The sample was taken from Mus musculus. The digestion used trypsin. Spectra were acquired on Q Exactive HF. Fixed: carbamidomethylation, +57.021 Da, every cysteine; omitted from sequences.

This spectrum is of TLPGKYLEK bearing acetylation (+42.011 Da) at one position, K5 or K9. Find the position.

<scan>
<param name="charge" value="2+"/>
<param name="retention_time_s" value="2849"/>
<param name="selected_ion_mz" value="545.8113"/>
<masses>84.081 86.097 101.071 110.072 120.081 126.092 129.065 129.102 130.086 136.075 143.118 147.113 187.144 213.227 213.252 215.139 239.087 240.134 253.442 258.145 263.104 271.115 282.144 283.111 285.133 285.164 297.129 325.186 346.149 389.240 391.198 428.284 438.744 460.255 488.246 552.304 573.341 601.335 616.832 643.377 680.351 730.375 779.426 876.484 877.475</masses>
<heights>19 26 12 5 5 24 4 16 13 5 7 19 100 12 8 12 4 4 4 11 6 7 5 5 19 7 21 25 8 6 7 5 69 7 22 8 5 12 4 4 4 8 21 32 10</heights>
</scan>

The site is K5: TLPGK[+42.0106]YLEK. The fragment evidence, y1 at 147.113, y3 at 389.240 and y4 at 552.304, agrees with K5 but not with K9.

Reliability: confident, 98%
Matched peaks: 187.144: a2; 438.744: y7^2; 876.484: y7; 86.097: immonium L/I; 325.186: int. PGK[+42.0106]; 126.092: immonium K(ac)-NH3; 779.426: y6; 84.081: immonium K-NH3; 147.113: y1; 129.102: y1-H2O; 130.086: y1-NH3; 601.335: int. PGK[+42.0106]YL; 215.139: b2; 258.145: y2-H2O; 730.375: int. PGK[+42.0106]YLE; 552.304: y4; 143.118: immonium K(ac); 391.198: int. GK[+42.0106]Y; 389.240: y3; 136.075: immonium Y